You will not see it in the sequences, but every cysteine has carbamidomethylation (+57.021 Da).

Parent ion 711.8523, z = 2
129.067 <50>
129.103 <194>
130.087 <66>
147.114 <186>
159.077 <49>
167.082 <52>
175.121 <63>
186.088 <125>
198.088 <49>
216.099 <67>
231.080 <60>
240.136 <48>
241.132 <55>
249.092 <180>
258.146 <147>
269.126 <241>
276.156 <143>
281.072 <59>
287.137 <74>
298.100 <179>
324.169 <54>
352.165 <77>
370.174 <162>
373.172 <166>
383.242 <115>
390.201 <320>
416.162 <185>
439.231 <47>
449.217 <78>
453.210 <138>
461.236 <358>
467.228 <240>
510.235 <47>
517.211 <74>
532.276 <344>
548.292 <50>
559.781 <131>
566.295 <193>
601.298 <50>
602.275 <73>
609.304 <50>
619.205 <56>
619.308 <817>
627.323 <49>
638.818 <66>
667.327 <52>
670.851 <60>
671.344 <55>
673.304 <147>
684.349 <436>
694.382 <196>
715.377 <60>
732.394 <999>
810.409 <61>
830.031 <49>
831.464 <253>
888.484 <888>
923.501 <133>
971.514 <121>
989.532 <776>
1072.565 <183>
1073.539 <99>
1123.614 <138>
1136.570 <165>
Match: AGGTM[Oxidation]TGVLSAANEK
Probability: 0.99
Chemical formula: C57H99N17O23S
Mass error: +5.6 ppm
Bonds covered: 13 of 14
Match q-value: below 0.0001
Precursor neutral mass: 1421.690 Da
Assignments: {"y7": 732.394, "y9": 888.484, "y6": 619.308, "y10": 989.532, "y4": 461.236, "y5": 532.276, "y3": 390.201, "y8": 831.464, "b4-H2O": 269.126, "y1-H2O": 129.103, "y1": 147.114, "b5-H2O": 416.162, "y11-CH4SO": 1072.565, "TM[Oxidation] internal": 249.092, "y3-NH3": 373.172, "y11": 1136.570, "b5-CH4SO": 370.174, "b8-H2O": 673.304, "y2-H2O": 258.146, "y2": 276.156, "y11-H2O²⁺": 559.781, "b3": 186.088, "y10-H2O": 971.514, "b6-H2O": 517.211, "b4": 287.137, "GGT internal": 216.099, "y1-NH3": 130.087, "y13-H2O²⁺": 638.818, "TM[Oxidation]-H2O internal": 231.080, "y14-H2O²⁺": 667.327, "y6-H2O": 601.298, "b2": 129.067, "GT internal": 159.077, "GGT-H2O internal": 198.088}

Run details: This one is from Arabidopsis thaliana. The sample: strain: Col-0; genotype: wild type; material: seedlings (cotyledons); treatment: lincomycin; time: 6 days after sowing; extract: soluble protein fraction. Proteins were cut into peptides with trypsin. The spectra were recorded on Q Exactive.